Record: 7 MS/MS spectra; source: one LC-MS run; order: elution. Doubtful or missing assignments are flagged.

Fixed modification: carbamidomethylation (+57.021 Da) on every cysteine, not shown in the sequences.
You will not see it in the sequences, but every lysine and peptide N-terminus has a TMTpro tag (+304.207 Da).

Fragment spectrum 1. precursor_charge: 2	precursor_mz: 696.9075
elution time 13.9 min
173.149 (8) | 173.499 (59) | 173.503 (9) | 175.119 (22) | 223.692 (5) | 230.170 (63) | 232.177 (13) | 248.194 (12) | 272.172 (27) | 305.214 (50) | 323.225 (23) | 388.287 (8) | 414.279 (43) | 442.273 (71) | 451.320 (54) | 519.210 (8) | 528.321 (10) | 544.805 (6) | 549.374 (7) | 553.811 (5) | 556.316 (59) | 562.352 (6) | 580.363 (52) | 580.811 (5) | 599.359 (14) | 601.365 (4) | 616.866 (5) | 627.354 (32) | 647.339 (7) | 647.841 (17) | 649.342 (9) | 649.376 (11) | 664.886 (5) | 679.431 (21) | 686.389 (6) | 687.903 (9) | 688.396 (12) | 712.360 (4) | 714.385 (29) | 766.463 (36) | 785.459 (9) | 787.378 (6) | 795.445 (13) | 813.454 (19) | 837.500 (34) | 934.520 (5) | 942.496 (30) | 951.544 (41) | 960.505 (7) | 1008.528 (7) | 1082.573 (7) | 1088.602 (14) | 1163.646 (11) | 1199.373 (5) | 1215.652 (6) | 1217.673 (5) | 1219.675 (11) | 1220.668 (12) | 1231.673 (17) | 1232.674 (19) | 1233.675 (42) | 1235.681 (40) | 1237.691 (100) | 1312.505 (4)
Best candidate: HNASVEK (prob. 85%)
Annotated peaks: 442.273 b1 | 556.316 b2 | 451.320 y1 | 580.363 y2 | 305.214 tag ion | 414.279 a1 | 951.544 y6 | 766.463 y4 | 837.500 y5 | 627.354 b3 | 942.496 b6 | 714.385 b4 | 679.431 y3 | 813.454 b5 | 599.359 a3 | 795.445 b5-H2O | 688.396 prec-NH3^2+ | 528.321 a2 | 785.459 a5 | 687.903 prec-H2O^2+ | 562.352 y2-H2O | 686.389 a4 | 934.520 y6-NH3

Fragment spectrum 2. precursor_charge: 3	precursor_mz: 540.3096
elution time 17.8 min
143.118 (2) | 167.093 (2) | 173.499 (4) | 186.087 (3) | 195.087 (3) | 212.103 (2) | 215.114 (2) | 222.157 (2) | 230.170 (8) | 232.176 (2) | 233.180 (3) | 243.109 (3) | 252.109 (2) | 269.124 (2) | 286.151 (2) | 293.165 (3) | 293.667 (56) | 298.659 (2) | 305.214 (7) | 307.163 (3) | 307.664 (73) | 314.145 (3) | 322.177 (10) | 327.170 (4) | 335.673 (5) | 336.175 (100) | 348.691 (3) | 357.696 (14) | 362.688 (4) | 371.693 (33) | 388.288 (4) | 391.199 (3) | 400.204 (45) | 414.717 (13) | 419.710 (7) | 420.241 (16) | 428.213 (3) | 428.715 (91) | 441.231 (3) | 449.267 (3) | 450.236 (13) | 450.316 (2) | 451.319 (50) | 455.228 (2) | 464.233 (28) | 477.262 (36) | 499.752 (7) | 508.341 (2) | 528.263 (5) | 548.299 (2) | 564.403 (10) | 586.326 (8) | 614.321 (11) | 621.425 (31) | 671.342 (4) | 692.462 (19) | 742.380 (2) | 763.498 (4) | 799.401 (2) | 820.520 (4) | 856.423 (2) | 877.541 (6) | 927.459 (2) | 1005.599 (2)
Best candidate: no peptide assigned

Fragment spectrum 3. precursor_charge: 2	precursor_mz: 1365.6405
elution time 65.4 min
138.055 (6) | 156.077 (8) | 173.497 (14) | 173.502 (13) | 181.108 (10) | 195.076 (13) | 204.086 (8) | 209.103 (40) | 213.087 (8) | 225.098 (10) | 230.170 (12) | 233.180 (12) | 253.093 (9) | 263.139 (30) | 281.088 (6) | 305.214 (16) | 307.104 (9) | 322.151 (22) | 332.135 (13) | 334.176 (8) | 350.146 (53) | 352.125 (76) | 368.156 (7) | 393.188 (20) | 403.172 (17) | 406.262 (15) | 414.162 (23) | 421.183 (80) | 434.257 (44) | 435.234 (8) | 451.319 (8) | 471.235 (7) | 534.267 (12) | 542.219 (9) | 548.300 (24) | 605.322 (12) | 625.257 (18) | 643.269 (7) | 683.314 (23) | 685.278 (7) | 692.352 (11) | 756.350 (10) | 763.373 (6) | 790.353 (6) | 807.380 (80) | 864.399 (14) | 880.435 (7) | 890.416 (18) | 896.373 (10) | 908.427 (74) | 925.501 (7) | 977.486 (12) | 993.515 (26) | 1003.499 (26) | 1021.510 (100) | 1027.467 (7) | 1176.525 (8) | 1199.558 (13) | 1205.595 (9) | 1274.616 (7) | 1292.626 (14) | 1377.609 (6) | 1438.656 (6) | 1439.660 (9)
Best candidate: ENGSDTLPSSPGSGDQTLPDHAPF (prob. 99%)
Annotated peaks: 1021.510 b7 | 421.183 int PDHA | 807.380 b5 | 908.427 b6 | 350.146 int PDH | 434.257 b1 | 209.103 int HA | 263.139 y2 | 1003.499 b7-H2O | 993.515 a7 | 548.300 b2 | 683.314 y6 | 414.162 int PGSGD | 890.416 b6-H2O | 305.214 tag ion | 406.262 a1 | 1292.626 b10 | 605.322 b3 | 692.352 b4 | 181.108 int HA-CO | 225.098 int DH-CO | 1439.660 y14 isotope | 253.093 int DH | 1205.595 b9 | 542.219 int PGSGDQ | 334.176 y3 | 213.087 int PD | 1274.616 b10-H2O | 880.435 a6 | 471.235 y4 | 790.353 b5-NH3 | 1438.656 y14

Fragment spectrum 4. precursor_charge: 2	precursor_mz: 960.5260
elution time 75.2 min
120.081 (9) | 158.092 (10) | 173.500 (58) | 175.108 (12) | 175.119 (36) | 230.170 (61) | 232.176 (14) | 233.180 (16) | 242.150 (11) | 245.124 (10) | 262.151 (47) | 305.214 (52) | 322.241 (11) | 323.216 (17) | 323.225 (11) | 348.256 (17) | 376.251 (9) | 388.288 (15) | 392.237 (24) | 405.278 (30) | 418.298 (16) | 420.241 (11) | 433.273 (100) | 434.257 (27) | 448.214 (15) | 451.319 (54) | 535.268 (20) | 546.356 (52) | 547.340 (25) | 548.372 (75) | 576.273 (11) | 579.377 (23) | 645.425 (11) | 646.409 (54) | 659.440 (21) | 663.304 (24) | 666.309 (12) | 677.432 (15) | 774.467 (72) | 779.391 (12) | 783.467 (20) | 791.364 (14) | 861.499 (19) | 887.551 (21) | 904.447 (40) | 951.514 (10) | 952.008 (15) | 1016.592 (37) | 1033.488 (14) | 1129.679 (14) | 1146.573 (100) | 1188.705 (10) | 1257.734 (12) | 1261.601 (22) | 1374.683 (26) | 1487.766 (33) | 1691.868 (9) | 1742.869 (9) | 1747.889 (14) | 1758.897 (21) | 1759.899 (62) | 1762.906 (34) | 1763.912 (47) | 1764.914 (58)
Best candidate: QLLDLELQSQGESR (prob. 90%)
Annotated peaks: 433.273 b1 | 1146.573 y10 | 774.467 b4 | 305.214 tag ion | 546.356 b2 | 262.151 y2 | 904.447 y8 | 1016.592 b6 | 175.119 y1 | 1487.766 y13 | 405.278 a1 | 1374.683 y12 | 663.304 y6 | 1261.601 y11 | 887.551 b5 | 659.440 b3 | 448.214 y4 | 952.008 prec-NH3^2+ | 1129.679 b7 | 1033.488 y9 | 791.364 y7 | 1257.734 b8 | 576.273 y5 | 242.150 int LQ | 951.514 prec-H2O^2+ | 245.124 y2-NH3 | 158.092 y1-NH3

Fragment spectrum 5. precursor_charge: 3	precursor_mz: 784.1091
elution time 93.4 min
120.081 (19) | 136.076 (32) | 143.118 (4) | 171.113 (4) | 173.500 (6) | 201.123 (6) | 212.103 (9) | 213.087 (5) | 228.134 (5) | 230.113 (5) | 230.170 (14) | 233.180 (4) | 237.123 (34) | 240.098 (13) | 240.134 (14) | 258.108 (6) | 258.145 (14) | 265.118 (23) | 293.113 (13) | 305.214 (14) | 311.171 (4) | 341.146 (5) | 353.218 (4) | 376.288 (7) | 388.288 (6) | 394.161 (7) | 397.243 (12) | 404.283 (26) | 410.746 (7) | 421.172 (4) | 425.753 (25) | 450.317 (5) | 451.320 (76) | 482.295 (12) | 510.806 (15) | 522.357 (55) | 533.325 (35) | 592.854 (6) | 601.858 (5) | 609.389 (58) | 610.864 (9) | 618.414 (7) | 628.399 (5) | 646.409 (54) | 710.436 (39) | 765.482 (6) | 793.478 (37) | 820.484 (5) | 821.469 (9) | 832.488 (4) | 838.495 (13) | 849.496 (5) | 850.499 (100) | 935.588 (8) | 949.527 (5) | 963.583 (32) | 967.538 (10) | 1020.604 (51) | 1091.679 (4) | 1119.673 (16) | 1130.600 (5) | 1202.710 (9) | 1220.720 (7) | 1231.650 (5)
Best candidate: VELFGLGVTYEQTSAK (prob. 99%)
Annotated peaks: 850.499 b5 | 451.320 y1 | 609.389 y3 | 522.357 y2 | 646.409 b3 | 1020.604 b7 | 710.436 y4 | 793.478 b4 | 533.325 b2 | 237.123 int TY-CO | 963.583 b6 | 136.076 Imm-Y | 404.283 b1 | 265.118 int TY | 120.081 Imm-F | 1119.673 b8 | 240.134 int GVT-H2O | 258.145 int GVT | 305.214 tag ion | 293.113 int YE | 240.098 int EQ-H2O | 838.495 y5 | 967.538 y6 | 1202.710 b9-H2O | 212.103 int QT-H2O | 821.469 y5-NH3 | 935.588 a6 | 394.161 int TYE | 376.288 a1 | 410.746 y5-H2O^2+ | 1220.720 b9 | 618.414 a3 | 201.123 int VT | 258.108 int EQ | 765.482 a4 | 820.484 y5-H2O | 228.134 int GLG | 628.399 b3-H2O | 1231.650 y8 | 949.527 y6-H2O | 1130.600 y7 | 230.113 int QT | 171.113 int GL | 832.488 b5-H2O | 1091.679 a8 | 143.118 int GL-CO | 421.172 int YEQ

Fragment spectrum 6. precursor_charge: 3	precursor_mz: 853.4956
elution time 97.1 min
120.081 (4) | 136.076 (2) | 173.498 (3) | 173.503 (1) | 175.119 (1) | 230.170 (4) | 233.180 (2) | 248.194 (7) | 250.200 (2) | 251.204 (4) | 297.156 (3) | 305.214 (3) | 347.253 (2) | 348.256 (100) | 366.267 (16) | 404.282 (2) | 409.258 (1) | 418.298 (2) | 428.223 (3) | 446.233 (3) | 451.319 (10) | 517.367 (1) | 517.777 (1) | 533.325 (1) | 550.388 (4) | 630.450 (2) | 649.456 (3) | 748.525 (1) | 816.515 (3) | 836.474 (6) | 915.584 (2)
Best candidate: VILGEVFSDYSPAQVVVK (prob. 99%)
Annotated peaks: 451.319 y1 | 550.388 y2 | 120.081 Imm-F | 816.515 b5 | 305.214 tag ion | 649.456 y3 | 404.282 b1 | 915.584 b6 | 630.450 b3 | 136.076 Imm-Y | 517.367 b2 | 748.525 y4

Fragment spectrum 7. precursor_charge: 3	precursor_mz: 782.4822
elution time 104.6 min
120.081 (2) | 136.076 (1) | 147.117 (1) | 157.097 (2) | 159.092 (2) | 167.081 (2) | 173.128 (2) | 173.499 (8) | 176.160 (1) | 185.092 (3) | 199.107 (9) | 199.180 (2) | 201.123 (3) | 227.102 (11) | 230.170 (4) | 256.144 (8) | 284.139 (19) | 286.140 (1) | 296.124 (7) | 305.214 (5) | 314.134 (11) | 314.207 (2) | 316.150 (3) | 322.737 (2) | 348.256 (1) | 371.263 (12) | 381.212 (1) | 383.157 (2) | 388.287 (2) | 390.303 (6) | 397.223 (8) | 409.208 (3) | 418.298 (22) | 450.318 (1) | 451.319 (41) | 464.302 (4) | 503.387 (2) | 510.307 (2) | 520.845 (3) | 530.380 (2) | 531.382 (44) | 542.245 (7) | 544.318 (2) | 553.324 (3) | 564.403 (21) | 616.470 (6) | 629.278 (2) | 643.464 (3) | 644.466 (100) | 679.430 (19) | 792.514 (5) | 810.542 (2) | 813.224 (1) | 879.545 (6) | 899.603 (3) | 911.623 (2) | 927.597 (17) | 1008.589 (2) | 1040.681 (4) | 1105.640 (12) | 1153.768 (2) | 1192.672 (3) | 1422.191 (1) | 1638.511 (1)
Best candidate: ILIPWLLSPESLDIK (prob. 99%)
Annotated peaks: 644.466 b3 | 531.382 b2 | 451.319 y1 | 418.298 b1 | 564.403 y2 | 679.430 y3 | 284.139 int PW | 927.597 b5 | 1105.640 y7 | 227.102 int PE | 314.134 int SPE | 199.107 int PE-CO | 256.144 int PW-CO | 397.223 int IPW | 296.124 int SPE-H2O | 542.245 int PESLD | 879.545 y5 | 616.470 a3 | 390.303 a1 | 305.214 tag ion | 792.514 y4 | 1040.681 b6 | 899.603 a5 | 201.123 int LS | 185.092 int SP | 316.150 int SLD | 1192.672 y8 | 553.324 y7^2+ | 503.387 a2 | 173.128 int LS-CO | 1153.768 b7 | 510.307 int LIPW | 167.081 int SP-H2O | 159.092 Imm-W | 544.318 y7-H2O^2+ | 157.097 int SP-CO | 314.207 int LLS | 1008.589 y6

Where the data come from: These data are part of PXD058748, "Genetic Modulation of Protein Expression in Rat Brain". Taxonomy: Rattus norvegicus. Recorded for this sample: material: whole brain. The protein sample was treated with trypsin for digestion. The instrument in this experiment was Orbitrap Fusion; ions were fragmented by HCD.